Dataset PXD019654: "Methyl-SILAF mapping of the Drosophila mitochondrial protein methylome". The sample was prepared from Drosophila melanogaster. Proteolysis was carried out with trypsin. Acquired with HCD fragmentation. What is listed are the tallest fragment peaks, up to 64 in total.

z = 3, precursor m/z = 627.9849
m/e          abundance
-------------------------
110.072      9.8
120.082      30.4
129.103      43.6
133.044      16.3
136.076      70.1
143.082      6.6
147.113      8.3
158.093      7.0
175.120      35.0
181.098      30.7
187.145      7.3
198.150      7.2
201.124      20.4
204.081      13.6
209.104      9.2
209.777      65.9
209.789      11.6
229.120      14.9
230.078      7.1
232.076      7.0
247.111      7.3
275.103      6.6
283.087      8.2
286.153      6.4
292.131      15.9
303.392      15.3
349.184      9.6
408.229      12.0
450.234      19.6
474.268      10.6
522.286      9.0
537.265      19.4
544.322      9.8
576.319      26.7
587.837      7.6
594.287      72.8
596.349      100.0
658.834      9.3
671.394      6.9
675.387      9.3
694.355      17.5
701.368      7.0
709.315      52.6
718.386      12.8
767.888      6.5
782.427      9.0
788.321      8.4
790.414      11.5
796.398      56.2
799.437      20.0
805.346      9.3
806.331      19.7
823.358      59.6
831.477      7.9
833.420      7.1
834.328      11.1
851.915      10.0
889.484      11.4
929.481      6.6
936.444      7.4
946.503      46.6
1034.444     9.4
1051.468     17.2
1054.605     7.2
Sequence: LKNNTFLDINDGSTSSR
Probability: 0.98
Matched intensity: 36% | Bond coverage: 10 of 16 | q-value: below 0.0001 | Taxon: Drosophila melanogaster | Order taken from the database: L1-F6
What each peak is: 120.082: Imm-F | 158.093: y1-NH3 | 175.120: y1 | 349.184: y3 | 450.234: y4 | 537.265: y5 | 594.287: y6 | 701.368: b6-NH3 | 709.315: y7 | 718.386: b6 | 805.346: y8-H2O | 806.331: y8-NH3 | 823.358: y8 | 831.477: b7 | 929.481: b8-NH3 | 936.444: y9 | 946.503: b8 | 1034.444: y10-NH3 | 1051.468: y10